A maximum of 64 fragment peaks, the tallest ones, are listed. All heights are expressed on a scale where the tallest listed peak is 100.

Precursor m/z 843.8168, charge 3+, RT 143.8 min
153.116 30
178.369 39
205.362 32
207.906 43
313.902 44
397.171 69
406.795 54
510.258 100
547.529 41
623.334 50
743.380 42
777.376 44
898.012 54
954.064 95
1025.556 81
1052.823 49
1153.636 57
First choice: [Gln->pyro-Glu]-QGLDLLLAILVEDKPISLAPNSAR (prob. 60%); else something else (prob. 40%)
Measured neutral mass: 2528.429 Da
Assigned peaks:
153.116 30 unknown
178.369 39 unknown
205.362 32 unknown
207.906 43 unknown
313.902 44 unknown
397.171 69 b4
406.795 54 unknown
510.258 100 b5
547.529 41 unknown
623.334 50 b6
743.380 42 unknown
777.376 44 unknown
898.012 54 unknown
954.064 95 y18++
1025.556 81 y10
1052.823 49 unknown
1153.636 57 unknown

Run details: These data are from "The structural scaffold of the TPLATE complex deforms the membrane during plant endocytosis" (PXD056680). This sample is of Arabidopsis thaliana origin. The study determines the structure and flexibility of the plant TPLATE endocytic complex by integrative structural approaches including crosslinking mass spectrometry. Proteins were subjected to digestion with trypsin.